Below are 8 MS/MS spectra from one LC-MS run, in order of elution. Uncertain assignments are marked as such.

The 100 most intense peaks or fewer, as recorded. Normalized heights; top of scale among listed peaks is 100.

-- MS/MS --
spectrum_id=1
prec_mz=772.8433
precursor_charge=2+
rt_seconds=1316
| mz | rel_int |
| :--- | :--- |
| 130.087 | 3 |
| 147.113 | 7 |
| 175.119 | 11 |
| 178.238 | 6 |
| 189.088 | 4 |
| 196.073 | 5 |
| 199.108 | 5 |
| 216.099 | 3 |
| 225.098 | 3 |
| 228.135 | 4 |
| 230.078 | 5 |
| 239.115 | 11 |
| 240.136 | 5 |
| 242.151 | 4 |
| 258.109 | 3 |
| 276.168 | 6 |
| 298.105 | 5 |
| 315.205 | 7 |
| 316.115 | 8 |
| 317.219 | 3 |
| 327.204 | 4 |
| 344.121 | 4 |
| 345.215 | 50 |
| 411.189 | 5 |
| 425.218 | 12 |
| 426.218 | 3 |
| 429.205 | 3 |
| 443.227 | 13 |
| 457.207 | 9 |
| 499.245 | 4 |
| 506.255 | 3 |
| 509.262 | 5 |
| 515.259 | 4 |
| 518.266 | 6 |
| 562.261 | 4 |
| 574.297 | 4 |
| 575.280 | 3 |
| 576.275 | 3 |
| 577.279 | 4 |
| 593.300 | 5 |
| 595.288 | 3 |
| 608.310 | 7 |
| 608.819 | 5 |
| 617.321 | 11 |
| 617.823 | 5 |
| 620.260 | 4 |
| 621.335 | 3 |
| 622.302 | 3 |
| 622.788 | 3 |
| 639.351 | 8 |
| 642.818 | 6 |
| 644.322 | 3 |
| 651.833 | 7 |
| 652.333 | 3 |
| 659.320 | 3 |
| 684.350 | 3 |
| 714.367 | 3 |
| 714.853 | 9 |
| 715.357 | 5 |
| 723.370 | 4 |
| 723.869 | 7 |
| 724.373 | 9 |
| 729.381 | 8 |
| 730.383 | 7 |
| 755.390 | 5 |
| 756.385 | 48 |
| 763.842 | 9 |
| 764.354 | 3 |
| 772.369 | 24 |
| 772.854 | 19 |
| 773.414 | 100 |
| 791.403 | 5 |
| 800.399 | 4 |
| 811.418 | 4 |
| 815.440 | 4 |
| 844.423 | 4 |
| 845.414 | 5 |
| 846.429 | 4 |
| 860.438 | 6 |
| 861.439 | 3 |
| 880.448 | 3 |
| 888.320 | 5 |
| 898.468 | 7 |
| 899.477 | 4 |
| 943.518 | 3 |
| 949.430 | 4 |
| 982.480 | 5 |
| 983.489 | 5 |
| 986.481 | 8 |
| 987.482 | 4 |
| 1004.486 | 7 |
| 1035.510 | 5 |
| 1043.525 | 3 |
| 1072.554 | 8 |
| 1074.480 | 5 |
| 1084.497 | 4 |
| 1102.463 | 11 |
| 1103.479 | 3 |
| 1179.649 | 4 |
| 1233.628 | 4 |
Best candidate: GSS[Phospho]PTHSATPVHTSV (90%); GS[Phospho]SPTHSATPVHTSV (5%)
The site of the modification is ambiguous.
Measured neutral mass: 1543.672 Da
Annotated peaks (best match): y4 (443.23) | y6 (639.35) | y9 (898.47) | y10 (1035.51) | y10^2 (518.27) | y12 (1233.63) | y12^2 (617.32) | b11 (1102.46) | b12^2 (620.26) | y4-18 (425.22) | y6-18 (621.34) | y9-18 (880.45) | y10-18^2 (509.26) | y12-18^2 (608.31) | y13-98^2 (651.83) | b9-18 (888.32) | b11-98 (1004.49) | parent-18^2 (763.84) | internal PTHSAT (595.29) | y4-18 M+1 (426.22) | y12^2 M+1 (617.82) | y13-98^2 M+1 (652.33) | y9 M+1 (899.48)

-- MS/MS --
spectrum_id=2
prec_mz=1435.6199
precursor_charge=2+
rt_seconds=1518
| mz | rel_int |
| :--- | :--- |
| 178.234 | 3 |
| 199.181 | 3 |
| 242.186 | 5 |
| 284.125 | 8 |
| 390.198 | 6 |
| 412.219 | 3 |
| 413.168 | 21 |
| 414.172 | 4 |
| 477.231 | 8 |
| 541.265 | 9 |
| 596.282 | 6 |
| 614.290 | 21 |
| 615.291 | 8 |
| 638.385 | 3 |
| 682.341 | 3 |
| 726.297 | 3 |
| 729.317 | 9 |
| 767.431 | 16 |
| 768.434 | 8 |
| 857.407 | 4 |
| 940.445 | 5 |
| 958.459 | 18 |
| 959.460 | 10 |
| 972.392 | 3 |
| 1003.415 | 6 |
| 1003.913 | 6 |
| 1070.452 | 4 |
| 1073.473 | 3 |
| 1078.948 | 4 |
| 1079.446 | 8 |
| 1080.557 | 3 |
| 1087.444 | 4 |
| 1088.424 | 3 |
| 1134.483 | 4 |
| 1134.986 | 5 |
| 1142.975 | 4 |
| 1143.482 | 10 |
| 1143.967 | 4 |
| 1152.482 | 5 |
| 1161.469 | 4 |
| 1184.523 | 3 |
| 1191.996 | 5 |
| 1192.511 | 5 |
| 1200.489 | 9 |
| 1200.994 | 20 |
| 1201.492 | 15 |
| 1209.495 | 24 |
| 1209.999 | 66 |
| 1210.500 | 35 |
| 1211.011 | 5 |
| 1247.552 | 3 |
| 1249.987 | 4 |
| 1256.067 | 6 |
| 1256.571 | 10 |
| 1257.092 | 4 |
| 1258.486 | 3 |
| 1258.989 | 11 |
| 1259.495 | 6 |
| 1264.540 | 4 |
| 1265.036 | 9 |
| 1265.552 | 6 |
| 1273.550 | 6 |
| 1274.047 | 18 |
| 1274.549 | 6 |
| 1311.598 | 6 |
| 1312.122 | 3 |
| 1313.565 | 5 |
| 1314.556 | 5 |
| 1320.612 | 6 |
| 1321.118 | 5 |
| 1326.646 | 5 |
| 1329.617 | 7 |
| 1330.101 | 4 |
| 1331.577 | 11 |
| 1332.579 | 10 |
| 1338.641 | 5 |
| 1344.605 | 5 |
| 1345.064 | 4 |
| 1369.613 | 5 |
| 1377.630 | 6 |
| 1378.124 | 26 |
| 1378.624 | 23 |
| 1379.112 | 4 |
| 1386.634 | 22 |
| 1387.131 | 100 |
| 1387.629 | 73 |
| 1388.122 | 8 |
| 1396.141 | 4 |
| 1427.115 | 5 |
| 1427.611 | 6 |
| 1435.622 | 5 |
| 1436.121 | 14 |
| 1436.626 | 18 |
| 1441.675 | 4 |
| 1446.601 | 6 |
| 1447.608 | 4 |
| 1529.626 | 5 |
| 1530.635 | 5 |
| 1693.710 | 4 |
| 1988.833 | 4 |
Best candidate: LLKPGEEPSEYT[Phospho]DEEDTKDHSKQD (98%)
Measured neutral mass: 2869.225 Da
Annotated peaks: y3 (390.20) | y4 (477.23) | y5 (614.29) | y6 (729.32) | y7 (857.41) | y8 (958.46) | y11 (1331.58) | y12 (1446.60) | y21^2 (1258.49) | b6 (638.39) | b7 (767.43) | b10 (1080.56) | y5-18 (596.28) | y8-18 (940.45) | y10-18 (1184.52) | y11-18 (1313.57) | y13-98 (1529.63) | y17-98^2 (1003.42) | y21-98^2 (1209.50) | y22-98^2 (1273.55) | b12-98 (1326.65) | b13-98 (1441.68) | a2 (199.18) | parent-98^2 (1386.63) | parent-17^2 (1427.12) | parent^2 (1435.62) | internal PGE (284.13) | internal KPGE (412.22) | internal PGEE (413.17) | internal PGEE M+1 (414.17) | y5 M+1 (615.29) | b7 M+1 (768.43) | y8 M+1 (959.46) | y17-98^2 M+1 (1003.91) | y21-98^2 M+1 (1210.00) | y21-98^2 M+2 (1210.50) | y21-98^2 M+3 (1211.01) | y22-98^2 M+1 (1274.05) | y22-98^2 M+2 (1274.55) | y11 M+1 (1332.58) | parent-17^2 M+1 (1427.61) | parent^2 M+1 (1436.12) | parent^2 M+2 (1436.63) | y12 M+1 (1447.61) | y13-98 M+1 (1530.64)

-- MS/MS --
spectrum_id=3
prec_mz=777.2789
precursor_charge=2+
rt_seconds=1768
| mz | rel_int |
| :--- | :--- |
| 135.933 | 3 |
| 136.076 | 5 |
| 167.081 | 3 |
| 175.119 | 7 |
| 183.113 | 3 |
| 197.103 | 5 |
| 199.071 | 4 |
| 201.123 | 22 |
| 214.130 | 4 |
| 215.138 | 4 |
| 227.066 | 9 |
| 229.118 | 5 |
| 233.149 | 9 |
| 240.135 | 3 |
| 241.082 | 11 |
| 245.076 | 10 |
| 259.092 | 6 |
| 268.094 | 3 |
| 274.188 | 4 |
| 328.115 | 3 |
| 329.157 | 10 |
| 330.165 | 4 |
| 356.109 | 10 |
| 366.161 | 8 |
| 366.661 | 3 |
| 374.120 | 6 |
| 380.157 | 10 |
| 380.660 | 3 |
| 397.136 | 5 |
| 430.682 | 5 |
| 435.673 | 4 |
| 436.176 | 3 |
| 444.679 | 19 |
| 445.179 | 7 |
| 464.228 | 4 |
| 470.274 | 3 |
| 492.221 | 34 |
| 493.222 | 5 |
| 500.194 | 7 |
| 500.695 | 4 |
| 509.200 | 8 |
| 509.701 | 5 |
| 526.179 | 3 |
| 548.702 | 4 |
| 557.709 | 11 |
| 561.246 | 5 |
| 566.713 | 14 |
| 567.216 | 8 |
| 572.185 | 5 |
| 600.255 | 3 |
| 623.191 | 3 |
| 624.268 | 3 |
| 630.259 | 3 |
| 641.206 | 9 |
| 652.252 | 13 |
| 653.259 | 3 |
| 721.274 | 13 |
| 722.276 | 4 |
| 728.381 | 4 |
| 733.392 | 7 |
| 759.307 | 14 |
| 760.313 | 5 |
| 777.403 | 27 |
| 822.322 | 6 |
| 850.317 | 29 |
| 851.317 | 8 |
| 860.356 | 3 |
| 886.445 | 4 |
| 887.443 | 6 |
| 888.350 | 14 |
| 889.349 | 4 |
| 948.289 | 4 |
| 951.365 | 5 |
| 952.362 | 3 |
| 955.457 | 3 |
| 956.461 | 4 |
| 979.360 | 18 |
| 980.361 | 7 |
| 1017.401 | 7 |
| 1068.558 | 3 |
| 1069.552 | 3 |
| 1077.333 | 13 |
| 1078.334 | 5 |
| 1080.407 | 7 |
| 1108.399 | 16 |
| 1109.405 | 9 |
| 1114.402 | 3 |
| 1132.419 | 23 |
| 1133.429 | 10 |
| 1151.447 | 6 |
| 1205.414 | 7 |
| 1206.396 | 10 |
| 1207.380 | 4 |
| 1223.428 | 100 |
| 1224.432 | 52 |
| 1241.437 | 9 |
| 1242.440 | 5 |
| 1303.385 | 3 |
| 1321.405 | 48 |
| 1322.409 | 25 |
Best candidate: GRDYC[Carbamidomethyl]S[Phospho]EEEDIT (99%)
Measured neutral mass: 1552.543 Da
Annotated peaks: y2 (233.15) | b2 (214.13) | b3 (329.16) | b4 (492.22) | b5 (652.25) | b7 (948.29) | b8 (1077.33) | b10 (1321.41) | y2-18 (215.14) | y3-18 (330.17) | y9-18 (1207.38) | b2-17 (197.10) | b6-98 (721.27) | b7-98 (850.32) | b8-98 (979.36) | b9-98 (1108.40) | b10-98 (1223.43) | b10-18 (1303.39) | a4 (464.23) | internal DI-28 (201.12) | internal ED-18 (227.07) | internal DI (229.12) | internal EE-18 (241.08) | internal ED (245.08) | internal EE (259.09) | internal EED-18 (356.11) | internal EED (374.12) | Y immonium (136.08) | b4 M+1 (493.22) | b5 M+1 (653.26) | b6-98 M+1 (722.28) | b7-98 M+1 (851.32) | b8-98 M+1 (980.36) | b8 M+1 (1078.33) | b9-98 M+1 (1109.41) | b10-98 M+1 (1224.43) | b10 M+1 (1322.41)

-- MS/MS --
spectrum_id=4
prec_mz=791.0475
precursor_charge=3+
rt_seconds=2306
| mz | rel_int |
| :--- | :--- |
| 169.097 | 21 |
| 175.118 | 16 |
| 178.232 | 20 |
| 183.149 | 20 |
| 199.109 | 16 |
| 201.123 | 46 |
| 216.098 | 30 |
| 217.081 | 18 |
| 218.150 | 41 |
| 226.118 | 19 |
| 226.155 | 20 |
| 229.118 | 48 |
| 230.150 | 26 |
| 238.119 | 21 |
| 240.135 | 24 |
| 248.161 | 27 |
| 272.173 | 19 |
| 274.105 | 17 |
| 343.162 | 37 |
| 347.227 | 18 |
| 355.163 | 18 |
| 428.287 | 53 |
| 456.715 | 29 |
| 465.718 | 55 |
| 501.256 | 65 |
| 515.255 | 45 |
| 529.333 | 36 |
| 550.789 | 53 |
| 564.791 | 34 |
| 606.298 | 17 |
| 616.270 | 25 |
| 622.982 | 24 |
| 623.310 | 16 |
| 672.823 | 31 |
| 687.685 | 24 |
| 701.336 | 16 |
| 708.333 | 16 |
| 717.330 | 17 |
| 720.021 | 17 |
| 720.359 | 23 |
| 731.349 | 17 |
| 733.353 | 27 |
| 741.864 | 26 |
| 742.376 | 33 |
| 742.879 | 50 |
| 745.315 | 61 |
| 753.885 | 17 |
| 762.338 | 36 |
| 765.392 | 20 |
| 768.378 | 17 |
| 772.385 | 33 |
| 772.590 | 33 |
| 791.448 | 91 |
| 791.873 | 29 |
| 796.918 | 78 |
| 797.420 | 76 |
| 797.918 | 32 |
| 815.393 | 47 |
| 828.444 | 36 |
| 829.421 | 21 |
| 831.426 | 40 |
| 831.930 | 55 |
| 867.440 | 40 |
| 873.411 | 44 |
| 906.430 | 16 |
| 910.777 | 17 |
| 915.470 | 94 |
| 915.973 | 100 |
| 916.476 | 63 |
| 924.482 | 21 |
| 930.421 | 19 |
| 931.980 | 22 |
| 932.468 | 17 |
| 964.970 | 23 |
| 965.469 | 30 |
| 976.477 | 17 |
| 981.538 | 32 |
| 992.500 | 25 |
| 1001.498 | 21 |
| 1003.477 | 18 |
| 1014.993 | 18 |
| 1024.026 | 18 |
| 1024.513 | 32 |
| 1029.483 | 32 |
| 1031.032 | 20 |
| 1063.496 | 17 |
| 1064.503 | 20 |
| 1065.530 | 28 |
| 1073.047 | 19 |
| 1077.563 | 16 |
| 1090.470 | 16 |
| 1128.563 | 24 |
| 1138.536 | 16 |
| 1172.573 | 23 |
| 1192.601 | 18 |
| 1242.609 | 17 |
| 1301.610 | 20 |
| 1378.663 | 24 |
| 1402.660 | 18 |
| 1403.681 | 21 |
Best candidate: LDNTPAS[Phospho]PPRSPTEPSDTPIAK (95%)
Measured neutral mass: 2370.121 Da
Annotated peaks: y2 (218.15) | y4 (428.29) | y5 (529.33) | y8 (828.44) | y12 (1242.61) | y15^2 (796.92) | y19^2 (1014.99) | b2 (229.12) | b3 (343.16) | y16-98^2 (831.43) | y18-98^2 (915.47) | y20-17^2 (1063.50) | b16-98^2 (815.39) | a2 (201.12) | y15^2 M+1 (797.42) | y15^2 M+2 (797.92) | y16-98^2 M+1 (831.93) | y18-98^2 M+1 (915.97) | y18-98^2 M+2 (916.48)

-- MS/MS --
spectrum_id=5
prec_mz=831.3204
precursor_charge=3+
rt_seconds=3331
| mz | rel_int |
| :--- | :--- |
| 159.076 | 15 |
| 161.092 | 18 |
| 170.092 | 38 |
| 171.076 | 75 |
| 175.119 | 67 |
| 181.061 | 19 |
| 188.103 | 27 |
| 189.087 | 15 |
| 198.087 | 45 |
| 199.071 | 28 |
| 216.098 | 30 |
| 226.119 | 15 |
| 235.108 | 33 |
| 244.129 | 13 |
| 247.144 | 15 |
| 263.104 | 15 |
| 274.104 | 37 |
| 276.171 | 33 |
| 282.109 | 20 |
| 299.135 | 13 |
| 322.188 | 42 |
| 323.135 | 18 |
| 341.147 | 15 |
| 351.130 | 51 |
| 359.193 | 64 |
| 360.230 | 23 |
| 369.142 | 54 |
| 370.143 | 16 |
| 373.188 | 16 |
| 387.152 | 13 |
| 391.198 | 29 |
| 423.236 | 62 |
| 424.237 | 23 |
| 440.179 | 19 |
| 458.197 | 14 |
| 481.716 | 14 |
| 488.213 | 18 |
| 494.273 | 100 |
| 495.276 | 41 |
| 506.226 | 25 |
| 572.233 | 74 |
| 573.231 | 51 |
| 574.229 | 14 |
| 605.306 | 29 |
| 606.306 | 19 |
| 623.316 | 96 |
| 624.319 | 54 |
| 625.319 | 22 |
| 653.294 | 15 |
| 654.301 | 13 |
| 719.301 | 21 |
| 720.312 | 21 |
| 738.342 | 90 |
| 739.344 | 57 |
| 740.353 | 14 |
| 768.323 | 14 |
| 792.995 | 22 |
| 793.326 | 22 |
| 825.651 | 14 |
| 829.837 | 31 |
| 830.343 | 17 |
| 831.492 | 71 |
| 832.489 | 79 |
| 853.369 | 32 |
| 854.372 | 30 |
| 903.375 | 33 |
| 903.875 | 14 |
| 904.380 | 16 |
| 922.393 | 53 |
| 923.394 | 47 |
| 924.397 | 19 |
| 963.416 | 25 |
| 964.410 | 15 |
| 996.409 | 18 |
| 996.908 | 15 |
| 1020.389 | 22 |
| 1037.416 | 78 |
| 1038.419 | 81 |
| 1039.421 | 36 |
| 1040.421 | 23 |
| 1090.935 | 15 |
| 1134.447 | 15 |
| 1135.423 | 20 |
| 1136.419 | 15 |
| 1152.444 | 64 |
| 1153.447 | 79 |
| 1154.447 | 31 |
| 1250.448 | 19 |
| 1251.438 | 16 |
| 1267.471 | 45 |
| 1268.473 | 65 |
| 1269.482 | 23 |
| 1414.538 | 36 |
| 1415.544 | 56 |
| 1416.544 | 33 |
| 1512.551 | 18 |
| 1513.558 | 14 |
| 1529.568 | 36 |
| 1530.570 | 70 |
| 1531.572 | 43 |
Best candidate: QSTSADFKDFDDDS[Phospho]DDEATFR (99%)
Measured neutral mass: 2490.939 Da
Annotated peaks: y1 (175.12) | y2 (322.19) | y3 (423.24) | y4 (494.27) | y5 (623.32) | y6 (738.34) | y7 (853.37) | b2 (216.10) | y5-18 (605.31) | y8-98 (922.39) | y9-98 (1037.42) | y10-98 (1152.44) | y11-98 (1267.47) | y12-98 (1414.54) | y13-98 (1529.57) | b2-18 (198.09) | b2-17 (199.07) | b3-18 (299.14) | b4-17 (387.15) | b6-18 (572.23) | b7-18 (719.30) | b9-18^2 (481.72) | a2 (188.10) | parent-17^3 (825.65) | internal SA (159.08) | internal ST-28 (161.09) | internal ST-18 (171.08) | internal ST (189.09) | internal DF-28 (235.11) | internal KD (244.13) | internal DF (263.10) | internal SAD (274.10) | internal FK (276.17) | internal DFK (391.20) | internal DFKD (506.23) | y3 M+1 (424.24) | y4 M+1 (495.28) | b6-18 M+1 (573.23) | y5-18 M+1 (606.31) | y5 M+1 (624.32) | y5 M+2 (625.32) | y6 M+1 (739.34) | y6 M+2 (740.35) | y7 M+1 (854.37) | y8-98 M+1 (923.39) | y8-98 M+2 (924.40) | y9-98 M+1 (1038.42) | y9-98 M+2 (1039.42) | y9-98 M+3 (1040.42) | y10-98 M+1 (1153.45) | y10-98 M+2 (1154.45) | y11-98 M+1 (1268.47) | y11-98 M+2 (1269.48) | y12-98 M+1 (1415.54) | y12-98 M+2 (1416.54)

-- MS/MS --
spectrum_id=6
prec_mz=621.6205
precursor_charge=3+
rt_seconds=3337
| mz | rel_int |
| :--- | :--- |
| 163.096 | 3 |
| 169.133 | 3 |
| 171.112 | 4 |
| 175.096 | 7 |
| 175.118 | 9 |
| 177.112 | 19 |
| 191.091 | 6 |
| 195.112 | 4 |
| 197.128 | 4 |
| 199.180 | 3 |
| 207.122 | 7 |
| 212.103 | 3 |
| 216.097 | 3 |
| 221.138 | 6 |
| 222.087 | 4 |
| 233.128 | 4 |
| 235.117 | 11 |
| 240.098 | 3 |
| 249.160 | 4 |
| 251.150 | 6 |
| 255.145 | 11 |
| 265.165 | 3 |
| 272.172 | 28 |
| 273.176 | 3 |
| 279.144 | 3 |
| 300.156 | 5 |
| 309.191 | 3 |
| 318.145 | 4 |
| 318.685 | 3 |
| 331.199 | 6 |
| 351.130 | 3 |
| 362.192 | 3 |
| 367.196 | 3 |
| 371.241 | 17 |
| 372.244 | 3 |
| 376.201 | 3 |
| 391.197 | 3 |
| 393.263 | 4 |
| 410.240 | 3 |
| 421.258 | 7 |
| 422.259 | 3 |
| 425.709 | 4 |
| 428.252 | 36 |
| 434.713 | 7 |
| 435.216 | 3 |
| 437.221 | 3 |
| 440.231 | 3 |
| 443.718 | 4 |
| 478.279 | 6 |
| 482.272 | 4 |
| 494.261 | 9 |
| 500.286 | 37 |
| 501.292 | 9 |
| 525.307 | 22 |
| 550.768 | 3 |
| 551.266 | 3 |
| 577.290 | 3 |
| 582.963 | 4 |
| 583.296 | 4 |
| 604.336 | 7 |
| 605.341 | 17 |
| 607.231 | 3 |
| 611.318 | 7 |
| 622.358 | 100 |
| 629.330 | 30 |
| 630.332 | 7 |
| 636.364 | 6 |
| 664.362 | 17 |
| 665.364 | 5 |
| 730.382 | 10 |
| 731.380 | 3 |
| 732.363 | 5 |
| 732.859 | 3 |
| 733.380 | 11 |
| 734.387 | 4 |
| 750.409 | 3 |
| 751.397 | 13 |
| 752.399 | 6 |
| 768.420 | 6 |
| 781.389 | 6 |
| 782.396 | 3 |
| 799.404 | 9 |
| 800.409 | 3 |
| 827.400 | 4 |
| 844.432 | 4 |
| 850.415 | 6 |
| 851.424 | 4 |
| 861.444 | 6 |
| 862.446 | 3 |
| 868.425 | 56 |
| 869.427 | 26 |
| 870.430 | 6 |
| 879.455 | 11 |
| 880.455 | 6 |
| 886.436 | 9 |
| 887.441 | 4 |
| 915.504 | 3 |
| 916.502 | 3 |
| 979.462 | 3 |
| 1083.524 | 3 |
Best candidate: GLLHGWSQSS[Phospho]TEEVPR (85%); GLLHGWSQS[Phospho]STEEVPR (10%)
The site of the modification is ambiguous.
Measured neutral mass: 1861.840 Da
Annotated peaks (best match): y1 (175.12) | y2 (272.17) | y3 (371.24) | y4 (500.29) | y5 (629.33) | y6 (730.38) | b2 (171.11) | b4 (421.26) | b5 (478.28) | b6 (664.36) | b7 (751.40) | b7^2 (376.20) | b8 (879.46) | b8^2 (440.23) | y2-17 (255.15) | y4-18 (482.27) | y5-18 (611.32) | y7-98 (799.40) | y8-98 (886.44) | y8-98^2 (443.72) | y10-98^2 (551.27) | b7-18 (733.38) | b7-18^2 (367.20) | b8-18 (861.44) | a4 (393.26) | a6 (636.36) | y2 M+1 (273.18) | y3 M+1 (372.24) | b4 M+1 (422.26) | y4 M+1 (501.29) | y5 M+1 (630.33) | b6 M+1 (665.36) | y6 M+1 (731.38) | b7-18 M+1 (734.39) | b7 M+1 (752.40) | y7-98 M+1 (800.41) | b8-18 M+1 (862.45) | b8 M+1 (880.46) | y8-98 M+1 (887.44)

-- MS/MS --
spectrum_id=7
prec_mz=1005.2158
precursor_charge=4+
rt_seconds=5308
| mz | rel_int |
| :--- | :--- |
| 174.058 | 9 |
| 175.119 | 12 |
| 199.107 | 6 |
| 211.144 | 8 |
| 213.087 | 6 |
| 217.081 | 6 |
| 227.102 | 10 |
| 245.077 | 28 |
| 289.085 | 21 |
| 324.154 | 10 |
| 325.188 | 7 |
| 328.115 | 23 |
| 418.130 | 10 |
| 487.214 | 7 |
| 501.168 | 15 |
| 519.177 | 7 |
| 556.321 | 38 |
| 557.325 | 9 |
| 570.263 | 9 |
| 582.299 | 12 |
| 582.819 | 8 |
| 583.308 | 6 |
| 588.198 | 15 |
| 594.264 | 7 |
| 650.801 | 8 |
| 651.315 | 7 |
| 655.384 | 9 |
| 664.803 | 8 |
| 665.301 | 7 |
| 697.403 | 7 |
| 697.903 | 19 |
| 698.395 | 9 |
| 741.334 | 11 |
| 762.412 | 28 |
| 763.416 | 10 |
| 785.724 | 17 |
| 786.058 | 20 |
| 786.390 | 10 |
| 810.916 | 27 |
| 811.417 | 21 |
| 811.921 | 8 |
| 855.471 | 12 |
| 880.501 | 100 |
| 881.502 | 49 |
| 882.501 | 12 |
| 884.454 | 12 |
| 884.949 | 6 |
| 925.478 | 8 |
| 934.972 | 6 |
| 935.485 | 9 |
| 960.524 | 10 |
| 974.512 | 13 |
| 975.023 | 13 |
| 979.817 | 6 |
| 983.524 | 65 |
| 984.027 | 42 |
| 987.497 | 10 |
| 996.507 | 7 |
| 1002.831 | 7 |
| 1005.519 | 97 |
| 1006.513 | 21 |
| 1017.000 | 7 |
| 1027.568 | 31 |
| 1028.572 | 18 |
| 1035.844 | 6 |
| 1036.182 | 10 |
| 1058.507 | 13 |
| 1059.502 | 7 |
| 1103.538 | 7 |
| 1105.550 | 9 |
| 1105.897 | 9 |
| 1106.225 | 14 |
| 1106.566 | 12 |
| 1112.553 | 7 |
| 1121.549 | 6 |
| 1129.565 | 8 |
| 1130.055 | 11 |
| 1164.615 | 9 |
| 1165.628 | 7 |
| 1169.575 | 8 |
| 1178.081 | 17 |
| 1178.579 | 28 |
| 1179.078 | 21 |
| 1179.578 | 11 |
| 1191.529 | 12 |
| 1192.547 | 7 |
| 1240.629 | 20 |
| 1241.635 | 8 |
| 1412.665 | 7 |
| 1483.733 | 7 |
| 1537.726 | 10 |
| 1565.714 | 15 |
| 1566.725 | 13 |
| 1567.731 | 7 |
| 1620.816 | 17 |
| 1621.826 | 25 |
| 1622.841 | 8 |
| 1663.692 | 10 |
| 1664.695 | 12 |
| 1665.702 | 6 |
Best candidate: [Acetyl]-MDETS[Phospho]PLVSPERAQPPEYTFPSGSGAHFPQVPGGAVR (45%); [Acetyl]-MDETSPLVS[Phospho]PERAQPPEYTFPSGSGAHFPQVPGGAVR (40%); something unlisted (15%)
The site of the modification is ambiguous.
Measured neutral mass: 4016.834 Da
Annotated peaks (best match): y1 (175.12) | y6 (556.32) | y7 (655.38) | y9 (880.50) | y10 (1027.57) | y11 (1164.62) | y11^2 (582.82) | y17 (1620.82) | y17^2 (810.92) | y18^2 (884.45) | y19^2 (934.97) | y22^2 (1129.57) | y23^2 (1178.08) | y23^3 (785.72) | b1 (174.06) | b2 (289.09) | b3 (418.13) | b4 (519.18) | b14 (1663.69) | y23-17^2 (1169.58) | b4-18 (501.17) | b5-98 (588.20) | b14-98 (1565.71) | internal PPE (324.15) | internal PQV (325.19) | internal PERAQ (582.30) | y6 M+1 (557.33) | y23^3 M+1 (786.06) | y23^3 M+2 (786.39) | y17^2 M+1 (811.42) | y17^2 M+2 (811.92) | y9 M+1 (881.50) | y9 M+2 (882.50) | y18^2 M+1 (884.95) | y10 M+1 (1028.57) | y11 M+1 (1165.63) | y23^2 M+1 (1178.58) | y23^2 M+2 (1179.08) | y23^2 M+3 (1179.58) | b14-98 M+1 (1566.73) | b14-98 M+2 (1567.73) | y17 M+1 (1621.83) | y17 M+2 (1622.84) | b14 M+1 (1664.70) | b14 M+2 (1665.70)

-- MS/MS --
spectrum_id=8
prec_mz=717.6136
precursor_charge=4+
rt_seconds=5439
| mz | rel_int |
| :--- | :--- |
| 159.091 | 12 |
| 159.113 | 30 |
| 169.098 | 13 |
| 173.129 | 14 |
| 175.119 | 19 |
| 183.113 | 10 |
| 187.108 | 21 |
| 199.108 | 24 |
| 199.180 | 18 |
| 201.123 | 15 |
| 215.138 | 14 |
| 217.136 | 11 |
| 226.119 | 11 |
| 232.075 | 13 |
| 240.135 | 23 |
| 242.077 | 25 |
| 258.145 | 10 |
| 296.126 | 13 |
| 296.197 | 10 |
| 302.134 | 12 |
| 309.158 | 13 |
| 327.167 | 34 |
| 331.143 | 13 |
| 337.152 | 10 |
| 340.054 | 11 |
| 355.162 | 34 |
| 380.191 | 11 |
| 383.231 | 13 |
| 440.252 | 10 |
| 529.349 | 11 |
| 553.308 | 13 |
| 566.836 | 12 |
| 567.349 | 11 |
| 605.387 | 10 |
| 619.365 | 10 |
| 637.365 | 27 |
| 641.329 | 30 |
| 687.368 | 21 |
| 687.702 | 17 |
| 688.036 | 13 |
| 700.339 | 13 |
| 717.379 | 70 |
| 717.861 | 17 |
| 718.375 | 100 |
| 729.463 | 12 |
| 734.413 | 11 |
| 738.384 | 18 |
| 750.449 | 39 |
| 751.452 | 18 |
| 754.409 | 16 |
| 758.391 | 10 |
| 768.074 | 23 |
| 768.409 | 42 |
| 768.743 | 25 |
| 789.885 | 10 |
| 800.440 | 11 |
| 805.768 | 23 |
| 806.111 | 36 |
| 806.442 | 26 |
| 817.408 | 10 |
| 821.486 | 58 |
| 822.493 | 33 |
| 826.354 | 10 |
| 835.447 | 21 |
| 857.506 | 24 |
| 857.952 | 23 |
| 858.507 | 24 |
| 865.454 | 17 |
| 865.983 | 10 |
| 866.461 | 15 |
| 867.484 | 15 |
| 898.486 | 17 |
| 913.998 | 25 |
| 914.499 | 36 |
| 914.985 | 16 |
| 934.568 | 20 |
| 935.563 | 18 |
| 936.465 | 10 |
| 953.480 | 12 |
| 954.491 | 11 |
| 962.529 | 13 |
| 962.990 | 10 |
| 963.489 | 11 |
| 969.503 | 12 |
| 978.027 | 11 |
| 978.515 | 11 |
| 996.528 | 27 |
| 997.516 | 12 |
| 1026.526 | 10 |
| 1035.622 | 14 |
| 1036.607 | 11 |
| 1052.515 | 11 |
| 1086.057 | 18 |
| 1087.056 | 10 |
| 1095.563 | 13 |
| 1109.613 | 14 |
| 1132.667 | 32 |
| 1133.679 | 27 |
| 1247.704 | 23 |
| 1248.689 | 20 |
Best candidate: GDS[Phospho]LILEHQWELEKLELLHEVEK (99%)
Measured neutral mass: 2866.425 Da
Annotated peaks: y5 (641.33) | y6 (754.41) | y7 (867.48) | y8 (996.53) | y9 (1109.61) | y10^2 (619.37) | y16^3 (687.37) | y18^3 (768.07) | y19^3 (805.77) | b3 (340.05) | b15^2 (936.47) | y2-18 (258.15) | y8-18 (978.52) | y17-18^2 (1086.06) | b3-98 (242.08) | b4-98 (355.16) | internal LEH (380.19) | W immonium (159.09) | y16^3 M+1 (687.70) | y16^3 M+2 (688.04) | y18^3 M+1 (768.41) | y18^3 M+2 (768.74)

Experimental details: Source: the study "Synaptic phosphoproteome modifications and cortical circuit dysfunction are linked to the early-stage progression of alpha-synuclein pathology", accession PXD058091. The biological material was derived from Mus musculus. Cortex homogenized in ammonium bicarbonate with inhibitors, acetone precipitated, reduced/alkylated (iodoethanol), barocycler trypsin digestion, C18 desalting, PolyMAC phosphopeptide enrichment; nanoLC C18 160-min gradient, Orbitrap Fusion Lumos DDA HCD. Recorded for this sample: strain: C57; material: sensorimotor cortex homogenate; treatment: monomeric alpha-synuclein (control); time: 3 months post-injection; extract: phosphopeptide enrichment (PolyMAC). Protein digestion was performed with trypsin. The mass spectrometer used was Orbitrap Fusion Lumos, with HCD as the fragmentation method.